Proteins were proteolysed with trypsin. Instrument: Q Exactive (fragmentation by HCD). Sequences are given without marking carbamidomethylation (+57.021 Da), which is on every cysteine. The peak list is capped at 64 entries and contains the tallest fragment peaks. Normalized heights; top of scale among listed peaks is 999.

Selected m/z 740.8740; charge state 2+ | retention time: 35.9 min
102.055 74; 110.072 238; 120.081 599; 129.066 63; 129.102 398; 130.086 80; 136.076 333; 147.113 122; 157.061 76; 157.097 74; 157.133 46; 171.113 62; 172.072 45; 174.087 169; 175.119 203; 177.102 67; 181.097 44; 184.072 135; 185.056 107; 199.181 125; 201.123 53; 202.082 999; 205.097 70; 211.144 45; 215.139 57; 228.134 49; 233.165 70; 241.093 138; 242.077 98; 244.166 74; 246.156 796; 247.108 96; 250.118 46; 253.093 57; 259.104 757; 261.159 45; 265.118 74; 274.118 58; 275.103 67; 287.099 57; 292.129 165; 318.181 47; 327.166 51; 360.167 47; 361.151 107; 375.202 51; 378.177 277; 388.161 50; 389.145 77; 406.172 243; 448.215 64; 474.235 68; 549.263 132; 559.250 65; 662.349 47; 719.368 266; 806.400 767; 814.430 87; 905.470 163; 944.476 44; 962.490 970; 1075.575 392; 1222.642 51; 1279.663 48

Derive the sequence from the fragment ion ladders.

From precursor m/z 740.8740 and charge 2+, the neutral mass comes to 1479.733 Da.

y series, read from the C-terminus, beginning at water plus a proton (19.018):
y1 175.119: +156.101 = R
y2 246.156: +71.037 = A
y4 448.215: +202.059 = a gap consistent with A + M, or D + S
y5 549.263: +101.048 = T
y6 662.349: +113.086 = L/I
y7 719.368: +57.019 = G
y8 806.400: +87.032 = S
y9 905.470: +99.070 = V
y10 962.490: +57.020 = G
y11 1075.575: +113.085 = L/I
y12 1222.642: +147.067 = F
y13 1279.663: +57.021 = G
From: last y ion; to: whole peptide (MH+); difference: 201.08 = a gap consistent with N + S

b ions, from the N-terminus, starting at a proton (1.007):
b2 202.082: +201.075 = a gap consistent with N + S
b3 259.104: +57.022 = G
b4 406.172: +147.068 = F

That gives <201.075>GFLGVSGLT<202.059>AR; these steps do not settle the rest. Each L may be isoleucine.

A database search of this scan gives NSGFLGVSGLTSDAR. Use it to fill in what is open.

201.075: NS, 201.075 by calculation
202.059: SD, 202.059 by calculation
Total: 1479.732 Da calculated, 1479.733 Da from the precursor.

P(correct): 0.99
Peak identities: b2 at 202.08; y10 at 962.49; y2 at 246.16; y8 at 806.40; b3 at 259.10; Imm-F at 120.08; int(GV-CO) at 129.10; y11 at 1075.58; a4 at 378.18; y7 at 719.37; b4 at 406.17; y1 at 175.12; a2 at 174.09; int(SGF) at 292.13; y9 at 905.47; b3-H2O at 241.09; b2-H2O at 184.07; y5 at 549.26; b2-NH3 at 185.06; b3-NH3 at 242.08; b4-NH3 at 389.15; int(GV) at 157.10; int(GF) at 205.10; int(FL-CO) at 233.17; int(GF-CO) at 177.10; b6-NH3 at 559.25; y4 at 448.22; int(LG) at 171.11; int(SGF-H2O) at 274.12; int(LT) at 215.14; y12 at 1222.64; int(GFLG) at 375.20; b4-H2O at 388.16; y13 at 1279.66; y6 at 662.35; int(GFL) at 318.18; int(FL) at 261.16; y10-H2O at 944.48